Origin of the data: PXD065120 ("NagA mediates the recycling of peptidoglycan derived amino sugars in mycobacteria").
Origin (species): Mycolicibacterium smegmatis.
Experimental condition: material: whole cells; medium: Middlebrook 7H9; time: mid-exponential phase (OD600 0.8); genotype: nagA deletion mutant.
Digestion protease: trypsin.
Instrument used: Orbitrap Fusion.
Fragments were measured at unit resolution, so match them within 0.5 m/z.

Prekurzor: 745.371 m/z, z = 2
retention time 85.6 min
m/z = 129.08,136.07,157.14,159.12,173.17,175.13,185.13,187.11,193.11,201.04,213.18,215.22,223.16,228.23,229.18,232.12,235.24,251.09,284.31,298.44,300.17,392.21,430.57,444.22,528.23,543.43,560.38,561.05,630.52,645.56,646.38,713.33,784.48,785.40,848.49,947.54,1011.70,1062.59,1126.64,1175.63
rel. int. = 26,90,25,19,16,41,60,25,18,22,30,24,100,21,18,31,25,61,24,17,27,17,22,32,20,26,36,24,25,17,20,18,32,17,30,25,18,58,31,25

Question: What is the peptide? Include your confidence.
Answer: SYIDYAM(ox)SVIVGR
Certainty: near certain, 99%

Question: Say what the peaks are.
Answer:
175.13 → y1 +R
232.12 → y2 +G
444.22 → y4 +IV
543.43 → y5 +V
630.52 → y6 +S
848.49 → y8 +AM(ox)
1011.70 → y9 +Y
1126.64 → y10 +D
251.09 → b2 +SY
713.33 → b6
947.54 → b8 +M(ox)S
157.14 → y1-H2O
215.22 → y2-NH3
223.16 → a2
136.07 → Y immonium

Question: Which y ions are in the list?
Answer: y1, y2, y4, y5, y6, y8, y9 and y10.

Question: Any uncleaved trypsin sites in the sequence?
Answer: No.

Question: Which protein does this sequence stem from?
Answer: DNA gyrase subunit A (gyrA, P48354), residues 28 to 40.

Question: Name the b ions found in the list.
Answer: b2, b6 and b8.